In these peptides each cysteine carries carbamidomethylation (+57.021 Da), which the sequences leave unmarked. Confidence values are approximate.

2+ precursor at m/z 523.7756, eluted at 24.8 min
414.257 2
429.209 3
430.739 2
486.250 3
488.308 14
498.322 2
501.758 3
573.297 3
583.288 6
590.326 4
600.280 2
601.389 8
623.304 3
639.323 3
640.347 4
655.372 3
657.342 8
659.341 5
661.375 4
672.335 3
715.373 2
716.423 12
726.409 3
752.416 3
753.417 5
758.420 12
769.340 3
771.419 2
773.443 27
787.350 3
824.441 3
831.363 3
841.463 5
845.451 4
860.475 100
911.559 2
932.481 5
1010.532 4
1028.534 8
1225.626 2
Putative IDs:
- GESGDILDLK, probability 99%
Mods: none | Molecular formula: C44H75N11O18 | Theoretical neutral mass: 1045.5292 Da | Bonds covered: 6 of 9 | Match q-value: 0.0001
Fragment ions: 430.74 y(8)^2 | 486.25 y(9)-H2O^2 | 488.31 y(4) | 601.39 y(5) | 716.42 y(6) | 769.34 b(8)-H2O | 773.44 y(7) | 787.35 b(8) | 860.48 y(8)

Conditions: In terms of species, the sample is from Phytophthora nicotianae. Sample conditions: material: zoospore flagella membrane fraction; time: zoospore stage; medium: V8 liquid medium, then 2% water agar for 7 days, zoospores released in water; extract: membrane-enriched (Mem-PER), SDS-PAGE gel band in-gel tryptic digest. Protease: trypsin. Note that the instrument was timsTOF Pro.